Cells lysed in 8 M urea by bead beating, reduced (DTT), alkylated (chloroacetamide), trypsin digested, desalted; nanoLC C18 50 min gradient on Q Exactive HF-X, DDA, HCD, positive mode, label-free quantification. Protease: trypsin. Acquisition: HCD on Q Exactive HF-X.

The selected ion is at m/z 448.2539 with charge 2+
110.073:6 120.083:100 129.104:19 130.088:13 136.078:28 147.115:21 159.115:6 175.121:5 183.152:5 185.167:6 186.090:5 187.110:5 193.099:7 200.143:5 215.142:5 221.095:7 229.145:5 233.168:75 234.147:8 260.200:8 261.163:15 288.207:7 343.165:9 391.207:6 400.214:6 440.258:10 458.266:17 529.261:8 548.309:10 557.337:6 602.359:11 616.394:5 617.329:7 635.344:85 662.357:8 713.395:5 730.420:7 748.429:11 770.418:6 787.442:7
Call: FLSVGGTSK (firm, 99%)
Molecular formula: C40H66N10O13 | Theoretical neutral mass: 894.4811 Da | Precursor mass error: +13.6 ppm | Matched intensity: 67% | Bonds covered: 5 of 8 | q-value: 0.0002
Fragment annotation:
| m/z | ion |
|---|---|
| 120.083 | immonium F |
| 129.104 | y1-H2O |
| 130.088 | y1-NH3 |
| 147.115 | y1 |
| 159.115 | internal SV-CO |
| 187.110 | internal SV |
| 233.168 | a2 |
| 234.147 | y2 |
| 261.163 | b2 |
| 548.309 | y6 |
| 617.329 | y7-H2O |
| 635.344 | y7 |
| 662.357 | b7 |
| 730.420 | y8-H2O |
| 748.429 | y8 |
Apparently also in the isolation window: KLESVGQNDLIK (3+), giving y2 260.200, b4 458.266, b5 557.337, y5 602.359, y7 787.442